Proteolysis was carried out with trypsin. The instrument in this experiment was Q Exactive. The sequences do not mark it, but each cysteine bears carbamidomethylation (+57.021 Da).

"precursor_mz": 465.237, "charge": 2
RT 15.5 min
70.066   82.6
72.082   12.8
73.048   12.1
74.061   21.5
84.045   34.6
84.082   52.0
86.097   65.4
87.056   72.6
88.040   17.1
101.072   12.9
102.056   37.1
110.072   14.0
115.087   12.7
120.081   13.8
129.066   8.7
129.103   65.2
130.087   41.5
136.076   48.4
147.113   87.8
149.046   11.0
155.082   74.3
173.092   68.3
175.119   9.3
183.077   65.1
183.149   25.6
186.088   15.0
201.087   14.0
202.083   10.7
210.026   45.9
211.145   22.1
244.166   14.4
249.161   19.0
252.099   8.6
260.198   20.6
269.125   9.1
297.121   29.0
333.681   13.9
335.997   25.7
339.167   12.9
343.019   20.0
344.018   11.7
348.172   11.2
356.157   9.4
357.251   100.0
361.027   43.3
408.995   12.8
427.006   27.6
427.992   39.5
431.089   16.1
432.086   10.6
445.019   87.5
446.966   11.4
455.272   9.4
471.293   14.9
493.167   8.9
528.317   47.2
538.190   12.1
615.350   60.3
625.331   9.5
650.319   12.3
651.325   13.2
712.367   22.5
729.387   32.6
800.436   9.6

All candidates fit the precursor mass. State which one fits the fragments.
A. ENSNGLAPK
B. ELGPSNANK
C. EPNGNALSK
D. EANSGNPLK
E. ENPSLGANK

EANSGNPLK, labeled D.

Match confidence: 99%
Assignments: 70.066: imm. P; 84.045: imm. E-H2O; 84.082: imm. K-NH3; 86.097: imm. L/I; 87.056: imm. N; 102.056: a1; 129.103: y1-H2O; 130.087: y1-NH3; 147.113: y1; 173.092: a2; 183.077: b2-H2O; 183.149: int. PL-CO; 186.088: int. AN; 201.087: b2; 202.083: int. NS; 211.145: int. PL; 260.198: y2; 269.125: int. GNP; 297.121: b3-H2O; 356.157: int. SGNP; 357.251: y3; 471.293: y4; 528.317: y5; 615.350: y6; 712.367: y7-NH3; 729.387: y7; 800.436: y8